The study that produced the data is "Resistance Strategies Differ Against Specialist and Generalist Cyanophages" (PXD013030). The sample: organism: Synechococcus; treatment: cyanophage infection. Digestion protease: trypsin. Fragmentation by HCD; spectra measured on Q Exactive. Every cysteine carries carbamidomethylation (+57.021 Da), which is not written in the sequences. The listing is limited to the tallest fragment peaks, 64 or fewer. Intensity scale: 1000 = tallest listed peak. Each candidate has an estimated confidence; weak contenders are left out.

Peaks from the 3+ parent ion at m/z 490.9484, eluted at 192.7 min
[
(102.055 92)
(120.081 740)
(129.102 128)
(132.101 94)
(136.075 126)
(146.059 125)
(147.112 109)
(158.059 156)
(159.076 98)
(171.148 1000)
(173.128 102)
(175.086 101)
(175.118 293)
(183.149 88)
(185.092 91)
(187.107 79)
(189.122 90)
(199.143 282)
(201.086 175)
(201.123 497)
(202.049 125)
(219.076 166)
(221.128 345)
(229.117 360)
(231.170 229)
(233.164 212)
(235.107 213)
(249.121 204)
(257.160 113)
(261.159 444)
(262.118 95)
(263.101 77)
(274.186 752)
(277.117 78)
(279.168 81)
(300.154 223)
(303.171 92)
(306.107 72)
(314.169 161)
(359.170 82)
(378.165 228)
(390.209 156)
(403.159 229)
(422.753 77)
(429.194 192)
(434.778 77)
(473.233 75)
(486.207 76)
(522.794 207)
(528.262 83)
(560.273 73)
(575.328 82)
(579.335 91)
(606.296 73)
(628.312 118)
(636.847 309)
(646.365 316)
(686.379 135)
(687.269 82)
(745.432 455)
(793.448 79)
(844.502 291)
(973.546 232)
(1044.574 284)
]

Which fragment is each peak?
147.11: y(1) +K
575.33: y(4) +KNW
646.37: y(5) +A
745.43: y(6) +V
844.50: y(7) +V
422.75: y(7)(2+)
973.55: y(8) +E
1044.57: y(9) +A
522.79: y(9)(2+)
579.34: y(10)(2+) +L
636.85: y(11)(2+) +D
686.38: y(12)(2+) +V
199.14: b(2) +VV
314.17: b(3) +D
129.10: y(1)-H2O
171.15: a(2)
300.15: int(DLA)
429.19: int(DLAE)
102.06: imm. E

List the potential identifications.
VVDLAEVVAKNWK
Estimated confidence: 99%

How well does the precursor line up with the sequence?
The error is -0.6 ppm relative to the theoretical m/z of 490.9487.

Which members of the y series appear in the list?
y1, y4, y5, y6, y7, y8, y9, y10, y11 and y12.

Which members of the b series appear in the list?
b2 and b3.